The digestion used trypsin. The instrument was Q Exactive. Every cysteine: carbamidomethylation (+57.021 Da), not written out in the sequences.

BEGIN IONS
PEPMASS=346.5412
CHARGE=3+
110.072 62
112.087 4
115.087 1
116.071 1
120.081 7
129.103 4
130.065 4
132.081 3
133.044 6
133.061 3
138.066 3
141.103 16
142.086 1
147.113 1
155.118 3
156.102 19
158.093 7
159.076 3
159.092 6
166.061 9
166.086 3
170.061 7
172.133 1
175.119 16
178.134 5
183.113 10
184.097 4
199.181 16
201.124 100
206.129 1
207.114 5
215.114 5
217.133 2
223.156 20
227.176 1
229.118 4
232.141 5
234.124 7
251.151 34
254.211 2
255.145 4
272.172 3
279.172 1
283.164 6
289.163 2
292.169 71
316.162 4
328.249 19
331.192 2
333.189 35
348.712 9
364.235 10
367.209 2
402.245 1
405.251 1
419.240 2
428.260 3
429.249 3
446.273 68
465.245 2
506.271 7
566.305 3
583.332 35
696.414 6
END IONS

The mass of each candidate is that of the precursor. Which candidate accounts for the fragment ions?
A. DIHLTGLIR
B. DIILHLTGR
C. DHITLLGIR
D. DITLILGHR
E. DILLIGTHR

DIILHLTGR, candidate B. Counting the matched b and y ions gives 3 for A, 10 for B, 1 for C, 3 for D and 8 for E.

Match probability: 99%
Assignments:
110.072 → immonium H
112.087 → immonium R-NH3
158.093 → y1-NH3
159.076 → TG internal
175.119 → y1
199.181 → II-CO internal
201.124 → a2
215.114 → y2-NH3
223.156 → LH-CO internal
227.176 → II internal
229.118 → b2
232.141 → y2
251.151 → LH internal
283.164 → y5-H2O^2+
292.169 → y5^2+
316.162 → y3-NH3
333.189 → y3
348.712 → y6^2+
364.235 → ILH internal
405.251 → y7^2+
428.260 → y4-H2O
429.249 → y4-NH3
446.273 → y4
566.305 → y5-NH3
583.332 → y5
696.414 → y6